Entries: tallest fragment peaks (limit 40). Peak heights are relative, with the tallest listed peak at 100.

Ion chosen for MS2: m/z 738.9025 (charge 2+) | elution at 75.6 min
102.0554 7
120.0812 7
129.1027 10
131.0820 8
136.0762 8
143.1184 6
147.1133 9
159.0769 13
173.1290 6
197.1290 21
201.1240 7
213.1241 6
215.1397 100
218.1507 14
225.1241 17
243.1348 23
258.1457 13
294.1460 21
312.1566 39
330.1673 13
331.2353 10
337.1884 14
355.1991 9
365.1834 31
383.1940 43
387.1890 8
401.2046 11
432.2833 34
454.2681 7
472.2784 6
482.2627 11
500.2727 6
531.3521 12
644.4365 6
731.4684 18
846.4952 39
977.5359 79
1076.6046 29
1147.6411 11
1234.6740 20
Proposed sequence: ELSAVMDSLVTLAK (confident)
PTMs: none
Chemical formula: C64H113N15O22S
Precursor error: -0.1 ppm
Bonds covered: 12 of 13
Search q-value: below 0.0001
Precursor neutral mass: 1475.790 Da
Matched peaks:
147.1133 y1+
218.1507 y2+
331.2353 y3+
432.2833 y4+
531.3521 y5+
644.4365 y6+
731.4684 y7+
846.4952 y8+
977.5359 y9+
1076.6046 y10+
1147.6411 y11+
1234.6740 y12+
243.1348 b2+
330.1673 b3+
401.2046 b4+
500.2727 b5+
129.1027 y1-H2O+
201.1240 y2-NH3+
225.1241 b2-H2O+
312.1566 b3-H2O+
383.1940 b4-H2O+
482.2627 b5-H2O+
102.0554 a1+
215.1397 a2+
472.2784 a5+
131.0820 SA-CO internal
159.0769 SA internal
258.1457 SAV internal

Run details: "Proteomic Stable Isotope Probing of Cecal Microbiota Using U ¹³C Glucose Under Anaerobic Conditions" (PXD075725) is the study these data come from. Sample conditions: organism: mouse cecal microbiota; treatment: 100% U-13C glucose labelling; medium: deoxygenated M9 medium with 0.3 g/L sodium thioglycolate; setting: anaerobic incubation. The protease used was trypsin. Instrument: Orbitrap Fusion Lumos; fragmentation: HCD.